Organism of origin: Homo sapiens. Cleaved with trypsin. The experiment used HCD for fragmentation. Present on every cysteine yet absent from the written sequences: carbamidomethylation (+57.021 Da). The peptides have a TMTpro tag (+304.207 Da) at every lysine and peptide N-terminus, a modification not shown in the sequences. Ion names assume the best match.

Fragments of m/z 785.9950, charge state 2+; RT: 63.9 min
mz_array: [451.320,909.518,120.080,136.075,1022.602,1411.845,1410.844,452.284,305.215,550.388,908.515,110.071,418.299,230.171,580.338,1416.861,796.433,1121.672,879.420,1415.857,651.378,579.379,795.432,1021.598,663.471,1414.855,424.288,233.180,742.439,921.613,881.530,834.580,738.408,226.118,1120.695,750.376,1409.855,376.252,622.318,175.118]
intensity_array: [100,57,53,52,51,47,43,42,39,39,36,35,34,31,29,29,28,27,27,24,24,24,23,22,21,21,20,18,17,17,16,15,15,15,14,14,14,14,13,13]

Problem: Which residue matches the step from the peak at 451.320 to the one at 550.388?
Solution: With a residue mass of 99.068, valine (V) matches the gap of 99.068.

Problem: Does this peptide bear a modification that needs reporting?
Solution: None to report.

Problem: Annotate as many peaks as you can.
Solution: 451.32 y1 +K | 550.39 y2 +V | 663.47 y3 +I | 452.28 b1 +F | 580.34 b2 +Q | 651.38 b3 +A | 738.41 b4 +S | 795.43 b5 +G | 908.52 b6 +L | 1021.60 b7 +I | 424.29 a1 | 120.08 imm F | 305.22 cleaved tag

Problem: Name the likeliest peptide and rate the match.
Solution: FQASGLIVK
Confidence: 99%
Other contenders: none

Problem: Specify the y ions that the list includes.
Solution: y1, y2 and y3.

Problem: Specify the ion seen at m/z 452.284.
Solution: m/z 452.284 is identified as b1, representing the first residue (F), charge 1+.

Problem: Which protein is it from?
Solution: Activating signal cointegrator 1 complex subunit 1 (ASCC1, Q8N9N2), residues 289 to 297.

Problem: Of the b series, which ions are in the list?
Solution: b1, b2, b3, b4, b5, b6 and b7.